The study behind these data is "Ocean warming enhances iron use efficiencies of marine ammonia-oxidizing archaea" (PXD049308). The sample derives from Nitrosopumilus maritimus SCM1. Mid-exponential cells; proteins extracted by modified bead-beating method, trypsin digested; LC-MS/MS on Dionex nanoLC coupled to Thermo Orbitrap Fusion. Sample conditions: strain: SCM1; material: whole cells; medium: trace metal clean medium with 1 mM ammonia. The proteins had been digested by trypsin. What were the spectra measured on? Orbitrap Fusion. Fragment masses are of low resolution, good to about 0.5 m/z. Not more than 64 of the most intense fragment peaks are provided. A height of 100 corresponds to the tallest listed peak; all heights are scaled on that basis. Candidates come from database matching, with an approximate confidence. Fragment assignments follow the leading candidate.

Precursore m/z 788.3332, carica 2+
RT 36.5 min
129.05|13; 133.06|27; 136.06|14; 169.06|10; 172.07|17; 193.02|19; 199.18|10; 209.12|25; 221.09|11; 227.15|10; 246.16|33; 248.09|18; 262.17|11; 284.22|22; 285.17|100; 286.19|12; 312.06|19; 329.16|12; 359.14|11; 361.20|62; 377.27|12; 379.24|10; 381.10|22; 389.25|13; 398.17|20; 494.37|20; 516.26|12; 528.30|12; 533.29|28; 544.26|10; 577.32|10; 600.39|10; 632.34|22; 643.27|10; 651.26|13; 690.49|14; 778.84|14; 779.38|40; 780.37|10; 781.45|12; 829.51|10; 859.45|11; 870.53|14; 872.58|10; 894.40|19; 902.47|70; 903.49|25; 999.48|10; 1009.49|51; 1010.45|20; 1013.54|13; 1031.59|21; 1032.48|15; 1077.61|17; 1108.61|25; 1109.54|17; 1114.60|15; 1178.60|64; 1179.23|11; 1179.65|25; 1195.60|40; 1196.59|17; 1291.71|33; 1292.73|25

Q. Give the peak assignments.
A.
y2+ 361.20
y4+ 533.29
y5+ 632.34
y7+ 894.40
y8+ 1009.49
y9+ 1108.61
y10+ 1195.60
b2+ 221.09
b3+ 381.10
y4-NH3+ 516.26
imm Y 136.06
y8+ iso1 1010.45
y9+ iso1 1109.54
y10+ iso1 1196.59

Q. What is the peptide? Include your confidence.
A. GYC(cam)SVDDFVGDWR (prob. 99%)

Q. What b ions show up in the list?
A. b2 and b3.

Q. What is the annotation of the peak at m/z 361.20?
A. It is y2+ at m/z 361.20: the last 2 residues (WR), charge 1+.

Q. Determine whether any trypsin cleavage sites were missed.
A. It has none.